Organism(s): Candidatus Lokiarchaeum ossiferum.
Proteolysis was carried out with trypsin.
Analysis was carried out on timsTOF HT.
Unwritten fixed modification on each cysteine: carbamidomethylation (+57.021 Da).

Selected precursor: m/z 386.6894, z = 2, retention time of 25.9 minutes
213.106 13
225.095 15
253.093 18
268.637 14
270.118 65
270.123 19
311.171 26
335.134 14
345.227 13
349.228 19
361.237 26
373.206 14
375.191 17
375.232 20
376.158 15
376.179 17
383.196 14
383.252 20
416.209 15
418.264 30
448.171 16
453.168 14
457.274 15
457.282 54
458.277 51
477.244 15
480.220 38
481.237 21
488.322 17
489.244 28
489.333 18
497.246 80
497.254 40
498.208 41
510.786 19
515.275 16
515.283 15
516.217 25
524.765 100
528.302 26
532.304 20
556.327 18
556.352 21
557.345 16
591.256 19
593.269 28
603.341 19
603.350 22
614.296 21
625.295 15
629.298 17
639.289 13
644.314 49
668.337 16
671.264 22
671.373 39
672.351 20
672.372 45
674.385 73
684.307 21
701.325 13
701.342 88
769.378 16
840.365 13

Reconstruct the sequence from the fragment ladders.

The neutral mass of the precursor (m/z 386.6894, 2+) is 771.364 Da.

y ladder, read from the C-terminal end, beginning with water plus a proton (19.018):
y2 270.118: +251.100 = a gap, perhaps H + N
y3 383.196: +113.078 = L/I
y4 497.246: +114.050 = N
y5 644.314: +147.068 = F
y6 701.342: +57.028 = G
Mass difference, last y ion to MH+: 71.03 = A

The steps fix AGFNL(251.100 Da), where a mass stands for residues that they leave open. L is written for L/I.

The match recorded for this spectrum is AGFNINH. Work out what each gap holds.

The gap of 251.100 is NH, calculated 251.102.
Whole peptide: calculated 771.366 Da, measured 771.364.

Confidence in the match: 98%
Fragment ions: y2 at 270.118, y3 at 383.196, y4 at 497.246, y5 at 644.314, y6 at 701.342, y2-17 at 253.093, y4-17 at 480.220, y6-17 at 684.307, int FNIN at 489.244